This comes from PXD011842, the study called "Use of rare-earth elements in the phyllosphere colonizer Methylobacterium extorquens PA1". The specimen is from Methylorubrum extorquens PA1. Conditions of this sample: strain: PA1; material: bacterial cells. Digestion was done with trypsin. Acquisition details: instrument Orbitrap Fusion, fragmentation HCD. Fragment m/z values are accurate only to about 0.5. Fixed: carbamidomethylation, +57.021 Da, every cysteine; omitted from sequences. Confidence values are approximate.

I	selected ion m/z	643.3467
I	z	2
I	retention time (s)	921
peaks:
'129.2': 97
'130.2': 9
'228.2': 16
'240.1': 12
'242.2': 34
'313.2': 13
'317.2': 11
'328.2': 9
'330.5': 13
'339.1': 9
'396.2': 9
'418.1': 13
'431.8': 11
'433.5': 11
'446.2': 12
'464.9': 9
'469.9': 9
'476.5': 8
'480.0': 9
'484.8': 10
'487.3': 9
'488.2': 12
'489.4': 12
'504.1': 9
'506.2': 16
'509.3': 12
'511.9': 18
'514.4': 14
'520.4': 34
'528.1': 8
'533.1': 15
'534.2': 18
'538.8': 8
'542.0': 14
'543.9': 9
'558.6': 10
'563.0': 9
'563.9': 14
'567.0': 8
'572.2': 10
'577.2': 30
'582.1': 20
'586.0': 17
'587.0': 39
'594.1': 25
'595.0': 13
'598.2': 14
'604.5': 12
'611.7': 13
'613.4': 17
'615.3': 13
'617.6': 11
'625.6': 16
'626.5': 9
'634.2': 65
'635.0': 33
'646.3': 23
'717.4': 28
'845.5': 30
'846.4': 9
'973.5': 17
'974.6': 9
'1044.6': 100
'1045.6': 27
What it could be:
#1 IKAQQAAEEAAR [about even]
#2 LKAQQAAEEAAR [about even]
I/L variants: identical fragment masses.
Neutral mass: 1284.679 Da
Identified fragments under the best match:
228.2 y2-H2O
242.2 b2
313.2 b3
317.2 y3
446.2 y4
476.5 b9-H2O^2+
487.3 y9^2+
587.0 y11^2+
634.2 parent-H2O^2+
646.3 y6
717.4 y7
845.5 y8
846.4 y8 M+1
973.5 y9
974.6 y9 M+1
1044.6 y10
1045.6 y10 M+1